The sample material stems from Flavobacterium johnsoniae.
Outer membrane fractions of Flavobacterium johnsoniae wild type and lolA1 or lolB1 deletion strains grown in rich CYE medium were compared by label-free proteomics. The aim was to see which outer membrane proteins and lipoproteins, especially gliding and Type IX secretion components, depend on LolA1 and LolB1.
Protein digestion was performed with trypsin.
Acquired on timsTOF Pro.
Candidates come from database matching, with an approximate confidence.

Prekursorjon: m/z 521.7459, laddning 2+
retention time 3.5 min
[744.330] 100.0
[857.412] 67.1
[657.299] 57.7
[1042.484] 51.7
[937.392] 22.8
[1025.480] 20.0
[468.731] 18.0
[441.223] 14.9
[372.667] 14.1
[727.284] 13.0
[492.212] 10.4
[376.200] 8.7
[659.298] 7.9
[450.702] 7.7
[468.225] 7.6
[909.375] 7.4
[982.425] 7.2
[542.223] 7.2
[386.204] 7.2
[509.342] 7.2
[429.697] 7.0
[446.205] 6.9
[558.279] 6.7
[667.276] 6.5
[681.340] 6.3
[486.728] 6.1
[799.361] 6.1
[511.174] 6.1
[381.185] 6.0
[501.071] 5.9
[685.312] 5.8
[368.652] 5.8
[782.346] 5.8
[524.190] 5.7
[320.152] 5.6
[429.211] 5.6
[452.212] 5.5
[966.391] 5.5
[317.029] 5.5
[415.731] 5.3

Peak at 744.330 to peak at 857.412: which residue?
The residue matching the gap of 113.082 is leucine or isoleucine (L/I), residue mass 113.084.

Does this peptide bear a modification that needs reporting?
None.

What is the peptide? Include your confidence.
1) ANLSTDHER (firm, 99%)

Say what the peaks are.
441.223 -> y3; 657.299 -> y5; 744.330 -> y6; 372.667 -> y6++; 857.412 -> y7; 429.211 -> y7++; 386.204 -> b4; 320.152 -> y5-H2O++

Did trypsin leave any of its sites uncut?
Count: 0.